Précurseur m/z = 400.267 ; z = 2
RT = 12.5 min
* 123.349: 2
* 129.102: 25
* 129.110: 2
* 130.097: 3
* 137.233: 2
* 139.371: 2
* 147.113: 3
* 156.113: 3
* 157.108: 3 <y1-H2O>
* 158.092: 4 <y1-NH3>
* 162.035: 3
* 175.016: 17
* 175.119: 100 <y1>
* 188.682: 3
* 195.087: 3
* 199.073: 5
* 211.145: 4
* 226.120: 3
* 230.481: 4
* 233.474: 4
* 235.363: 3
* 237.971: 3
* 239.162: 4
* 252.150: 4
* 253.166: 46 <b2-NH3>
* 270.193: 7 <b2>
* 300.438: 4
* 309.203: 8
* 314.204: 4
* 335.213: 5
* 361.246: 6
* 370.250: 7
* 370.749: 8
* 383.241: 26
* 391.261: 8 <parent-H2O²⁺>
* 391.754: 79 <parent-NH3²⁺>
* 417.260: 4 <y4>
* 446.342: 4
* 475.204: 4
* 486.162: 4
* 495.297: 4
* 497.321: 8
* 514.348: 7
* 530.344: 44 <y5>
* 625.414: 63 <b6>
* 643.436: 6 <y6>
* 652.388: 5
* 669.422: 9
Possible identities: {"RLLGKGR": "favoured"}
Precursor neutral mass: 798.519 Da

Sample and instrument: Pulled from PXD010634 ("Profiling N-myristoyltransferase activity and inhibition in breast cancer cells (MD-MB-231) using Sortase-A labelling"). Taxonomy: Homo sapiens. The digestion used trypsin. Which instrument and fragmentation? Q Exactive and HCD.